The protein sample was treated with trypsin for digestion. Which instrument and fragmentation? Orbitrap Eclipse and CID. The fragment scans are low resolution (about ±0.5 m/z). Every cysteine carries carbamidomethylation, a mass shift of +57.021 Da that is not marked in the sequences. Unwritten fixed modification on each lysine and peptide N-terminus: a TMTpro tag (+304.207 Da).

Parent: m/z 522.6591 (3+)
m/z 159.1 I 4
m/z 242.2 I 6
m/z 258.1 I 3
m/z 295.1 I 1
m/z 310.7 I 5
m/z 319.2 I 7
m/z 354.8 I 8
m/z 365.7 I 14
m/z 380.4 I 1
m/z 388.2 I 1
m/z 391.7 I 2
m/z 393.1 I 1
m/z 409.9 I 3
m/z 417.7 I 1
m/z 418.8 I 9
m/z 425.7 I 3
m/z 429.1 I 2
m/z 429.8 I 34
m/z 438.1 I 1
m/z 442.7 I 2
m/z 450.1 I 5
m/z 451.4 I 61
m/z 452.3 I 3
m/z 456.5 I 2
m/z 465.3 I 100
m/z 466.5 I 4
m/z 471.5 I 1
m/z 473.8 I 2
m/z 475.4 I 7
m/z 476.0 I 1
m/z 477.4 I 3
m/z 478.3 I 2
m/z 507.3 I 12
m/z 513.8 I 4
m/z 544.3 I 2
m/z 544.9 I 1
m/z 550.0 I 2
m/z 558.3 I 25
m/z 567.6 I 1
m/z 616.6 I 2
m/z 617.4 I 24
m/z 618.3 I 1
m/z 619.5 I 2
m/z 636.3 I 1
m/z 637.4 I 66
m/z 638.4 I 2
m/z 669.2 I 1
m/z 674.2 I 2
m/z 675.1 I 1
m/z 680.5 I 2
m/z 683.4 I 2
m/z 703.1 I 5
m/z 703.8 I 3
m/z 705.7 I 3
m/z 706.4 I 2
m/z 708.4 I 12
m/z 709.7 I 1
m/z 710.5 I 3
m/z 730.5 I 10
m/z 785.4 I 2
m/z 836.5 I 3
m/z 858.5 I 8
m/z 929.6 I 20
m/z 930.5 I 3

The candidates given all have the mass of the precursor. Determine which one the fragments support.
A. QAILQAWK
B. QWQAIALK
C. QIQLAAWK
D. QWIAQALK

Candidate A. Series b and y, matched ions: 13 for A, 5 for B, 9 for C and 5 for D.

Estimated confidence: 99%
Fragment matches:
465.3,b(6)++
637.4,y(2)
451.4,y(1)
429.8,b(5)++
558.3,b(7)++
617.4,b(3)
929.6,b(6)
365.7,b(4)++
708.4,y(3)
730.5,b(4)
418.8,y(4)++
858.5,b(5)
354.8,y(3)++
475.4,y(5)++
319.2,y(2)++
159.1,W immonium
836.5,y(4)
452.3,y(1) isotope
930.5,b(6) isotope
638.4,y(2) isotope
618.3,b(3) isotope